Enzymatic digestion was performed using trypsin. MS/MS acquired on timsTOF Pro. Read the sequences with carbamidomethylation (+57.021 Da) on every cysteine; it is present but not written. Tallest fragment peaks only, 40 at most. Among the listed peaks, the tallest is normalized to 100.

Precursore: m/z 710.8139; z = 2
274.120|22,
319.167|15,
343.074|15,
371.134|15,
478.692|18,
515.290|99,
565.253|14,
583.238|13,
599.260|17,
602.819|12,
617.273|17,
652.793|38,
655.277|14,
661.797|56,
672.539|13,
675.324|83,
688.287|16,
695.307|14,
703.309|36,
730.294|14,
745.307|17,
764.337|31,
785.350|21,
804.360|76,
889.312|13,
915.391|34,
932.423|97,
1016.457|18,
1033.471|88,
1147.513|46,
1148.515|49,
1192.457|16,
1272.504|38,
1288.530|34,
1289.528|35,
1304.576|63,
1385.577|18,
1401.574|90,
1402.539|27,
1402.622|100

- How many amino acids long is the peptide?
  12 residues in total.

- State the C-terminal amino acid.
  Residue: arginine (R).

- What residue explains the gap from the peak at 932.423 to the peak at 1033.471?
  The observed gap, 101.048, agrees with the residue mass of threonine (T), 101.048.

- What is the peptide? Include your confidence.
  LCNTQECPVGSR
Probability correct: 0.99
Lower-ranked matches: none found

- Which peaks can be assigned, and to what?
  274.120	b2
319.167	y3
371.134	b3-NH3
515.290	y5
565.253	y10-H2O++
599.260	b5-H2O
617.273	b5
675.324	y6
804.360	y7
889.312	b7-NH3
915.391	y8-NH3
932.423	y8
1016.457	y9-NH3
1033.471	y9
1147.513	y10
1148.515	y10 isotope
1289.528	y11-H2O

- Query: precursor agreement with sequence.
  theoretical_mz=710.8190; error=-7.2 ppm.

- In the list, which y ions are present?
  y3, y5, y6, y7, y8, y9 and y10.